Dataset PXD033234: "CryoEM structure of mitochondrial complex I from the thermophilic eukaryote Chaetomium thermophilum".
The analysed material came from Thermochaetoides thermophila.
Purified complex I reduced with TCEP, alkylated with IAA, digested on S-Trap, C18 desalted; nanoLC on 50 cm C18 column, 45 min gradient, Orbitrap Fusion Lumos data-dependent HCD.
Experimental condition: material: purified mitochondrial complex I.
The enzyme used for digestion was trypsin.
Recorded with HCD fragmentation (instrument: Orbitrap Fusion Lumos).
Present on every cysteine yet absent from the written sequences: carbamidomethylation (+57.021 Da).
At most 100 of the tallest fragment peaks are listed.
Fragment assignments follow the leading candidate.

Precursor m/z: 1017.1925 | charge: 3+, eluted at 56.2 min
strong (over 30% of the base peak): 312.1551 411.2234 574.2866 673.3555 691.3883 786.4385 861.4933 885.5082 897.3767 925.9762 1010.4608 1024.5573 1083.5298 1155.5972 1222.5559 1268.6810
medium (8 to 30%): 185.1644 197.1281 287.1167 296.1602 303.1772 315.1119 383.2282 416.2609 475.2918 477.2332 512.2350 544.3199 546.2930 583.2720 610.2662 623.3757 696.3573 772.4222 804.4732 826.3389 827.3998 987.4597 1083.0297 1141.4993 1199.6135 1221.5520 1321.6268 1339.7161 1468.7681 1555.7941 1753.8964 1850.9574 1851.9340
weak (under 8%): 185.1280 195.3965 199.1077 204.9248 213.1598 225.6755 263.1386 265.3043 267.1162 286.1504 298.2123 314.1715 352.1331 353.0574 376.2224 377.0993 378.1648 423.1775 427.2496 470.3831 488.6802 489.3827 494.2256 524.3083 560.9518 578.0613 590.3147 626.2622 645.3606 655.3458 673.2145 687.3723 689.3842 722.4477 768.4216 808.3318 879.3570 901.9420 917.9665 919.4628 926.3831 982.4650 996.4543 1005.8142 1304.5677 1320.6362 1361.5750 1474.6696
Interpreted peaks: 861.49 -> y7, 1024.56 -> y8, 925.98 -> y16++, 673.36 -> internal PVDVYV, 1155.60 -> y9, 691.39 -> y5, 574.29 -> internal PVDVY, 312.16 -> internal PVD, 411.22 -> internal VPVD, 1083.53 -> y19++ isotope, 786.44 -> b7, 885.51 -> b8, 1268.68 -> y10, 1083.03 -> y19++, 1339.72 -> y11, 544.32 -> y4, 303.18 -> y2, 804.47 -> y6, 315.11 -> internal PGC, 583.27 -> internal PPTSEA, 416.26 -> y3, 512.24 -> internal PPTSE, 1555.79 -> y13, 1850.96 -> y16, 1753.90 -> y15, 477.23 -> internal VDVY, 296.16 -> internal PPT, 1199.61 -> b11, 610.27 -> internal PGCPPT, 185.16 -> a2, 623.38 -> b6, 1468.77 -> y12, 197.13 -> internal VP, 263.14 -> internal VY, 314.17 -> internal VDV, 378.16 -> internal DVY, 185.13 -> internal AL, 213.16 -> b2, 768.42 -> b7-H2O, 524.31 -> b5, 352.13 -> internal MYG, 199.11 -> internal PT, 286.15 -> y2-NH3
Suggested sequence: IVPVDVYVPGCPPTSEALMYGIFQLQR (0.99)
Modified residues: only the fixed ones
Chemical formula: C140H217N33O39S2
Mass error: +3.4 ppm
Backbone bonds with an ion: 19 of 26
From protein: NADH-ubiquinone oxidoreductase-like protein (CTHT_0046020, G0S9I6)
Residues: 190-216
Species: Chaetomium thermophilum
Observed mass: 3048.556 Da